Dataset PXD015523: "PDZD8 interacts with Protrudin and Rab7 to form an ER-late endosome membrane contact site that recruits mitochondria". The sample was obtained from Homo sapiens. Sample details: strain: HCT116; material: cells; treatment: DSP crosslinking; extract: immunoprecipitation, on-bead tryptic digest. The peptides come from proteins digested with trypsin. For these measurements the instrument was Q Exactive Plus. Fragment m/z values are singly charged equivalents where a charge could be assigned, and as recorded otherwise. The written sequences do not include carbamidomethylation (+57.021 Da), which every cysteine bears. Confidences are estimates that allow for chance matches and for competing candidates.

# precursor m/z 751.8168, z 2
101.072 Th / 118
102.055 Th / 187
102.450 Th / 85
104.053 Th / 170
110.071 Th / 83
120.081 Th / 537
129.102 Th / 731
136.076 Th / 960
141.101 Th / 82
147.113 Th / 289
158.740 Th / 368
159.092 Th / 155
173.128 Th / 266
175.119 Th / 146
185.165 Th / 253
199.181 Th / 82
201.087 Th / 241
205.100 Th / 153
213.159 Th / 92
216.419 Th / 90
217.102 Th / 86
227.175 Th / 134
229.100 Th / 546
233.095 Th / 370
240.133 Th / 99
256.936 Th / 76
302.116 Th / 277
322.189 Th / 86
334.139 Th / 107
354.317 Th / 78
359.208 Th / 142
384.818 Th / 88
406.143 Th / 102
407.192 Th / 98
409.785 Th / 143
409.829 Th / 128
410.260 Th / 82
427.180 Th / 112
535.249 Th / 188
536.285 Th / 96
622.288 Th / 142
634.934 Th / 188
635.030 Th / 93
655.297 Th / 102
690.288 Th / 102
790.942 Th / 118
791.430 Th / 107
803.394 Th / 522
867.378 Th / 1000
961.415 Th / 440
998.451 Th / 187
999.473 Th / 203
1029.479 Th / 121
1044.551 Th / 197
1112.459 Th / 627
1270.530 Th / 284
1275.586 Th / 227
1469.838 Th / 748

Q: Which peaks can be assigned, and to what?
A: 104.053 is immonium M, 120.081 is immonium F, 175.119 is y1, 205.100 is a2, 233.095 is b2, 302.116 is b3-18, 322.189 is y2, 655.297 is y5, 867.378 is y7, 1112.459 is y9, 1270.530 is y11

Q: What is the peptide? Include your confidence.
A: MTSANMDPAMMFR
Assignment confidence: 0.99

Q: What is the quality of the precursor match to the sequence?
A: m/z calculated: 751.8166. Resulting error: +0.3 ppm.

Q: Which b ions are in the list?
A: b2.

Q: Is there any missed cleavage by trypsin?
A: No site was missed.